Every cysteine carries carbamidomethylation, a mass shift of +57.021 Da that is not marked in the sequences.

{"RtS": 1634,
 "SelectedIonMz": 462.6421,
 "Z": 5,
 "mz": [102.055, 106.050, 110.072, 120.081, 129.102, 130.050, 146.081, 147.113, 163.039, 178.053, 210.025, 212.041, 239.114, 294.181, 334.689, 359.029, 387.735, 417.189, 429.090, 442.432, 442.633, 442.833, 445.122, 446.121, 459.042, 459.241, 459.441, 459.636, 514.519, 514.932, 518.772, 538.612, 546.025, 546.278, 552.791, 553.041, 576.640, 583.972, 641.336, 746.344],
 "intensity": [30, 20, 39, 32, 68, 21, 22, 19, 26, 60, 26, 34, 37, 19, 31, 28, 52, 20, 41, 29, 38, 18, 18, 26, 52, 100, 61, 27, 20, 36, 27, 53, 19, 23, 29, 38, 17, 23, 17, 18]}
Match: THKSEIAHRFKDLGEEHFK [fairly confident]
Molecular formula: C103H157N31O30
Theoretical neutral mass: 2308.1713 Da
Bond coverage: 8 of 18
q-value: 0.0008
Protein: Albumin (ALB, P02769)
Neutral mass: 2308.174 Da
Peak annotations: 102.055 [imm. E], 110.072 [imm. H], 120.081 [imm. F], 129.102 [y1-H2O], 147.113 [y1], 239.114 [b2], 294.181 [y2], 442.432 [y18^5], 442.633 [y18^5 iso1], 442.833 [y18^5 iso2], 459.042 [p-H2O^5], 459.241 [p-NH3^5], 459.441 [p-NH3^5 iso1], 514.932 [y12^3], 538.612 [y13^3], 583.972 [b15^3], 746.344 [y6]

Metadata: The sample was taken from Homo sapiens. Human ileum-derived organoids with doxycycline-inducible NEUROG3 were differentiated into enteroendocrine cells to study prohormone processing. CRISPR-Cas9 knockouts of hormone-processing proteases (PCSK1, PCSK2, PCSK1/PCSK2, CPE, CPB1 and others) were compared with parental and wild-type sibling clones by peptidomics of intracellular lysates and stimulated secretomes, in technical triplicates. Experimental condition: genotype: CPE knockout. Was there a digestion step? No, the peptides were measured without protease treatment. What were the spectra measured on? Orbitrap Exploris 480.